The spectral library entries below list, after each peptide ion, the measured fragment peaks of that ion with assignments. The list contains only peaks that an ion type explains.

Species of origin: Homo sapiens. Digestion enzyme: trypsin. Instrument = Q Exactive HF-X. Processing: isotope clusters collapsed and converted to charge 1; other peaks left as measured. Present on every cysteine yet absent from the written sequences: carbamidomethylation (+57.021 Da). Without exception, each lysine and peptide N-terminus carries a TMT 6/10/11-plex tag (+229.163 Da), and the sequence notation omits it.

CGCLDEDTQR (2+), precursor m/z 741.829
(101.071, 9%) [imm Q]
(102.055, 5%) [imm E]
(112.087, 8%) [imm R-NH3]
(158.093, 9%) [y1-NH3+]
(175.119, 62%) [y1+]
(212.104, 3%) [TQ-H2O internal]
(218.060, 4%) [GC internal]
(230.114, 7%) [TQ internal]
(230.171, 71%) [tag ion]
(245.078, 5%) [DE internal]
(286.152, 8%) [y2-NH3+]
(303.178, 8%) [y2+]
(362.207, 18%) [a1+]
(386.216, 3%) [y3-H2O+]
(387.200, 5%) [y3-NH3+]
(390.202, 23%) [b1+]
(404.226, 79%) [y3+]
(447.223, 9%) [b2+]
(519.254, 16%) [y4+]
(579.259, 9%) [a3+]
(607.254, 26%) [b3+]
(630.287, 4%) [y5-H2O+]
(648.297, 41%) [y5+]
(692.344, 6%) [a4+]
(720.339, 12%) [b4+]
(732.825, 3%) [parent-H2O++]
(763.323, 4%) [y6+]
(835.366, 44%) [b5+]
(876.408, 4%) [y7+]
(936.411, 5%) [a6+]
(964.411, 10%) [b6+]
(1036.437, 3%) [y8+]
(1079.437, 39%) [b7+]
(1093.460, 13%) [y9+]
(1162.476, 4%) [b8-H2O+]
(1482.655, 100%) [parent+]
Probability: 0.99